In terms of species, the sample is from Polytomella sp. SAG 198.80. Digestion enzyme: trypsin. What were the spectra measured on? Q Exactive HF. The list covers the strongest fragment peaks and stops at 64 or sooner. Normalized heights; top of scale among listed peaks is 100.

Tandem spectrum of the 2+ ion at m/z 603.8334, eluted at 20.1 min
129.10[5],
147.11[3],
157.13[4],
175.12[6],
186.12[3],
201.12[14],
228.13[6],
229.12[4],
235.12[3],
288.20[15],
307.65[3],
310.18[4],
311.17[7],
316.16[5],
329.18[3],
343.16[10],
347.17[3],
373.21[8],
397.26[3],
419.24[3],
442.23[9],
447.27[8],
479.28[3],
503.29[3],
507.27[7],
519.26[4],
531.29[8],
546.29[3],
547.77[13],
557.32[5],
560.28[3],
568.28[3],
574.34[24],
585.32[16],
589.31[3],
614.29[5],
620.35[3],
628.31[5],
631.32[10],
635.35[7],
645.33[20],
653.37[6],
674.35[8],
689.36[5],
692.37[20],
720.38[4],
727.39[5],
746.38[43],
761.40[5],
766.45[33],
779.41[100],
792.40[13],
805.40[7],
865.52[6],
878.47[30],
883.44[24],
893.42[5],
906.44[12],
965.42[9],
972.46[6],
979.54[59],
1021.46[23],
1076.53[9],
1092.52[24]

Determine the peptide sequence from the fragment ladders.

Precursor neutral mass is 1205.652 Da (m/z 603.8334, charge state 2+).

The y series is read from the C-terminus and starts from water plus a proton (19.018):
y1 175.12: +156.10 = R
y2 288.20: +113.08 = L/I
y3 419.24: +131.04 = M
y 692.37: +273.13 = possibly C(+57.02) + L/I, or S + W
y 779.41: +87.04 = S
y 878.47: +99.06 = V
y 979.54: +101.07 = T
MH+ exceeds the last y ion by 227.12, corresponding to possibly A + R, or L/I + N, or Q + V

b ladder, starting at 1.007 for a proton, read from the N-terminus:
b2 228.13: +227.12 = possibly A + R, or L/I + N, or Q + V
b3 329.18: +101.05 = T
b 689.36: +360.18 = an open gap

b 689.36 plus y 692.37 differs from the neutral mass plus two protons by 174.06 = tentatively S + S
b 689.36 plus y 419.24 differs from the neutral mass plus two protons by 99.07 = V

Combined: [227.12 Da]TVS[174.06 Da]VMLR. These steps give only the mass of each gap. Read L as L or I.

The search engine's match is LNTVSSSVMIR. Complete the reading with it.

- LN: calculated 227.127, observed 227.12
- SS: calculated 174.064, observed 174.06
Calculated mass 1205.644 Da; observed 1205.652 Da.

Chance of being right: 0.90
What each peak is: 175.12 y1 | 288.20 y2 | 419.24 y3 | 692.37 y6 | 779.41 y7 | 878.47 y8 | 979.54 y9 | 228.13 b2 | 329.18 b3 | 689.36 b7 | 761.40 y7-18 | 1076.53 y10-17 | 311.17 b3-18